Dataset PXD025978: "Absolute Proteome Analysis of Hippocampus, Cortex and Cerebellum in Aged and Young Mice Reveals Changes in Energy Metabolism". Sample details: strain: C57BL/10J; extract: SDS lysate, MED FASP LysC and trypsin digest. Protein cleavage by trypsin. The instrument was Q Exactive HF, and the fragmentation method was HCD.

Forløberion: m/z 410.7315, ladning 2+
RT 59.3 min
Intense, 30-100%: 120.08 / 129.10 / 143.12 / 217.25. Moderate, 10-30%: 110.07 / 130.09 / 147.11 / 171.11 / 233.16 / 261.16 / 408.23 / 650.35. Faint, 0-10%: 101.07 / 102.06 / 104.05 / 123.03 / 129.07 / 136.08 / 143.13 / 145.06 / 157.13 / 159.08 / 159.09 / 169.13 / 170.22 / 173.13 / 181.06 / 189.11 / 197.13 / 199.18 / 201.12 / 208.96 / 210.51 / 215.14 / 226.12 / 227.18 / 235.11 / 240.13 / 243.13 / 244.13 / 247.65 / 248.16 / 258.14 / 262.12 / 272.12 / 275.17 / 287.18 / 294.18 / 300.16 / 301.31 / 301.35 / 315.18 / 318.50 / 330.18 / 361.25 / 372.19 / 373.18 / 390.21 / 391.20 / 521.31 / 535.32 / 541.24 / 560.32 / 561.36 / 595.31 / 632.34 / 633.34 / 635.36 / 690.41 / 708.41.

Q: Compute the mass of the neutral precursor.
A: Take the m/z, subtract 1.00728, multiply what remains by 2, and you get 819.448 Da.

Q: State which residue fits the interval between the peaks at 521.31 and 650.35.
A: Peak-to-peak difference 129.04; matches glutamate (E), residue mass 129.04.

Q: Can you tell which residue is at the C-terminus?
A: K, lysine.

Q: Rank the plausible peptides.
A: IGELFNK
Match probability: 98%

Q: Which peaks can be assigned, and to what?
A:
  143.12 a2
  120.08 immonium F
  129.10 y1-H2O
  261.16 y2
  147.11 y1
  650.35 y5
  171.11 b2
  408.23 y3
  130.09 y1-NH3
  521.31 y4
  632.34 y5-H2O
  102.06 immonium E
  244.13 y2-NH3
  300.16 b3
  390.21 int ELF
  391.20 y3-NH3
  372.19 int ELF-H2O
  560.32 b5
  633.34 y5-NH3

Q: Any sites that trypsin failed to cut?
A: Missed sites: 0.

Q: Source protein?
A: DNA-dependent protein kinase catalytic subunit (Prkdc, P97313), residues 149 to 155.

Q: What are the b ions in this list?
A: b2, b3 and b5.